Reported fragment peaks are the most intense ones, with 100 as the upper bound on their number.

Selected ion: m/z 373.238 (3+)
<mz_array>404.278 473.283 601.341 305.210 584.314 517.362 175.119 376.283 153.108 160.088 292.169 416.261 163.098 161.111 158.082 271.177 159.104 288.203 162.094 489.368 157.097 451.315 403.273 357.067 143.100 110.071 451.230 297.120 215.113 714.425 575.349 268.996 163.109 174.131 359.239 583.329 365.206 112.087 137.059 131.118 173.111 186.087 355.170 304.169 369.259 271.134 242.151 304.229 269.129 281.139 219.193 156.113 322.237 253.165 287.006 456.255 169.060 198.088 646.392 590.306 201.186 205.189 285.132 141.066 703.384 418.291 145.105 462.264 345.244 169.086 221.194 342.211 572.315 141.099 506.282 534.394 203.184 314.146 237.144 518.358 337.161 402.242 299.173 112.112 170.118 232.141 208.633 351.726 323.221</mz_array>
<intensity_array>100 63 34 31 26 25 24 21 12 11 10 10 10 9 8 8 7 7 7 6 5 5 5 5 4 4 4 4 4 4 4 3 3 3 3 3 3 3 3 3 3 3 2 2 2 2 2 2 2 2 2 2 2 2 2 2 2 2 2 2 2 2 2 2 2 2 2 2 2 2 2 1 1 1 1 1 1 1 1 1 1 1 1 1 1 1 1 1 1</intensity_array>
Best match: [+304.2054]-VIQGGALR
Est. probability: 99%
Alternatives: none
PTMs: an iTRAQ 8-plex tag on the N-terminus
Elemental formula: C42[13C]7H88N15[15N]O13
Theoretical neutral mass: 1116.6922 Da
Explained intensity: 64%
Bond coverage: 7 of 7
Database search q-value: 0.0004
Protein: Uncharacterized protein (PTTT1_LOCUS37588, A0A8J9X4X0)
Protein's organism: Phaeodactylum tricornutum
Order not fixed by the main ion series: none
Ion assignments:
  175.119 y1
  288.203 y2
  359.239 y3
  416.261 y4
  208.633 y4^2
  473.283 y5
  237.144 y5^2
  601.341 y6
  714.425 y7
  404.278 b1
  517.362 b2
  271.177 y2-NH3
  342.211 y3-NH3
  456.255 y5-NH3
  584.314 y6-NH3
  376.283 a1
  489.368 a2
  186.087 int QG
  242.151 int IQ
  299.173 int IQG
  314.146 int QGGA
  112.087 immonium R-NH3
  305.210 whole tag

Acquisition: Sample origin: Phaeodactylum tricornutum. Experimental condition: material: cells. Digested with trypsin. The data come from LTQ Orbitrap Velos.